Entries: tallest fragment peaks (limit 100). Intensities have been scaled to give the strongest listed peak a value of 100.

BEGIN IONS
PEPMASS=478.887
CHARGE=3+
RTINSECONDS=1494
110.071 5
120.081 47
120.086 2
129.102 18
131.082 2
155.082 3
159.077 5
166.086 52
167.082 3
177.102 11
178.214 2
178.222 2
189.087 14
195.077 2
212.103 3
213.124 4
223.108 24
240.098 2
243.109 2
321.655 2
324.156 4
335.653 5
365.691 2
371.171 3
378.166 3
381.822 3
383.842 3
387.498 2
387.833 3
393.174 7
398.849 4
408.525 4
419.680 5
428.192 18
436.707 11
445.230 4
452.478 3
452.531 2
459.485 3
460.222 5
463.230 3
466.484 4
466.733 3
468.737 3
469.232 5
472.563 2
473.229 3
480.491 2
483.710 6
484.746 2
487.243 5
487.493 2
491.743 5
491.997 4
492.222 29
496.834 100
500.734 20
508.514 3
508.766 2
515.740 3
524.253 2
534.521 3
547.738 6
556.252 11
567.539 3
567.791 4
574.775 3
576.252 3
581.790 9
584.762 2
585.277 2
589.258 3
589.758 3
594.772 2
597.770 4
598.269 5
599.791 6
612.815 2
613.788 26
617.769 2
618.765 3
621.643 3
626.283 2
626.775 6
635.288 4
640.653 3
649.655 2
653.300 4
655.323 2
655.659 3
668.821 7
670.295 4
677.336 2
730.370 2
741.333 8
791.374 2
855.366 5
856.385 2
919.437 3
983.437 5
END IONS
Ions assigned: 166.086 = y1, 223.108 = y2, 324.156 = y3, 670.295 = b5, 335.653 = b5^2, 741.333 = b6, 371.171 = b6^2, 428.192 = b7^2, 983.437 = b8, 492.222 = b8^2, 556.252 = b9^2, 635.288 = b11^2, 120.081 = b2-H2O^2, 677.336 = b6-CH4SO, 791.374 = b7-CH4SO, 419.680 = b7-NH3^2, 919.437 = b8-CH4SO, 483.710 = b8-NH3^2, 547.738 = b9-NH3^2, 597.770 = b10-H2O^2, 626.283 = b11-H2O^2, 626.775 = b11-NH3^2, 110.071 = immonium H, 598.269 = b10-H2O^2 13C
Suggested sequence: KQM[Oxidation]EHANQQTGF (firm, 99%)
Modifications: oxidation on M3
Elemental formula: C59H91N19O21S
Explained intensity: 38%
Organism: Homo sapiens
Order not fixed by the main ion series: K1-H5

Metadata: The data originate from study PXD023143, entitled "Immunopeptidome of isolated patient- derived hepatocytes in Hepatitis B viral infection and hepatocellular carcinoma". organism=Homo sapiens. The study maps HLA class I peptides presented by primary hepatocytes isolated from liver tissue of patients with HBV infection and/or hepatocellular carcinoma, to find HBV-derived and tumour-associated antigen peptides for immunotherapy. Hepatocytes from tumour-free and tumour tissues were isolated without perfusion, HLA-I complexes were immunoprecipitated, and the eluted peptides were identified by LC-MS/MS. Sample details: extract: HLA-I bound peptides (immunoprecipitation). A protease was not used on the sample before the peptides were measured. Instrument used: Orbitrap Fusion Lumos. Fragmentation used: HCD.